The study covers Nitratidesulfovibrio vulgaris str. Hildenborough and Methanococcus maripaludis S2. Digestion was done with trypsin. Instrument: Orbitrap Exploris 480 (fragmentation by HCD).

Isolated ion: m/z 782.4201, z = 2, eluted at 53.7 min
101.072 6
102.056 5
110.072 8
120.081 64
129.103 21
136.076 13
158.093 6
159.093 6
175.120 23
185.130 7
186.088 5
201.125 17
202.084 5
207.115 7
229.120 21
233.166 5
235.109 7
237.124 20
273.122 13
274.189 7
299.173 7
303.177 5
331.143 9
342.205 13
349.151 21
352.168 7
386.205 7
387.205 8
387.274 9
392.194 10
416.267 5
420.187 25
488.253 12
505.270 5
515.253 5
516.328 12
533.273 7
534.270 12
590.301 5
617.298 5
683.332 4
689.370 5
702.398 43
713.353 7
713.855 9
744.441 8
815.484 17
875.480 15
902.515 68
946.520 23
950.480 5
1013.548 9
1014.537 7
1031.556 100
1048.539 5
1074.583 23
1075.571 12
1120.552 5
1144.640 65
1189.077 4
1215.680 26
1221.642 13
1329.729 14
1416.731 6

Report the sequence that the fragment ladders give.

For precursor m/z 782.4201 and charge 2+: neutral mass 1562.826 Da.

The y series goes from the C-terminus, and its starting value is water plus a proton (19.018):
y1 175.120: +156.102 = R
y2 274.189: +99.069 = V
y3 387.274: +113.085 = L/I
y5 702.398: +315.124 = possibly E + W (order not shown)
y6 815.484: +113.086 = L/I
y7 902.515: +87.031 = S
y8 1031.556: +129.041 = E
y9 1144.640: +113.084 = L/I
y10 1215.680: +71.040 = A
y11 1329.729: +114.049 = N
Intact peptide (MH+) less the final y ion: 234.10 = possibly A + Y, or F + S, or H + P (order not shown)

The b series goes from the N-terminus, and its starting value is a proton (1.007):
b2 235.109: +234.102 = possibly A + Y, or F + S, or H + P (order not shown)
b3 349.151: +114.042 = N
b4 420.187: +71.036 = A
b5 533.273: +113.086 = L/I

The steps fix [234.102]NALESL[315.124]LVR, where a mass stands for residues that they leave open. L is written for L/I.

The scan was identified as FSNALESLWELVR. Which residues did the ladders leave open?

234.102: FS, 234.100 by calculation
315.124: WE, 315.122 by calculation
The whole peptide comes to 1562.809 Da, against 1562.826 measured.

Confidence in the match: near certain
Fragment annotation: {"y1": 175.120, "y2": 274.189, "y3": 387.274, "y5": 702.398, "y6": 815.484, "y7": 902.515, "y8": 1031.556, "y9": 1144.640, "y10": 1215.680, "y11": 1329.729, "b2": 235.109, "b3": 349.151, "b4": 420.187, "b5": 533.273, "y1-17": 158.093, "y8-18": 1013.548, "y8-17": 1014.537, "b3-18": 331.143, "a2": 207.115, "a4": 392.194, "AL internal": 185.130, "NA internal": 186.088, "SL internal": 201.125, "SN internal": 202.084, "SNA internal": 273.122, "NAL internal": 299.173, "SNAL internal": 386.205, "SLW internal": 387.205, "E immonium": 102.056, "F immonium": 120.081, "W immonium": 159.093}
Probably mixed in: DILFQAMQTVLAGR, charge 2, m/z 781.93; its peaks: b2 229.120, y3 303.177, b3 342.205, y4 416.267, y7 744.441, y8 875.480, y9 946.520, y10 1074.583, y11 1221.642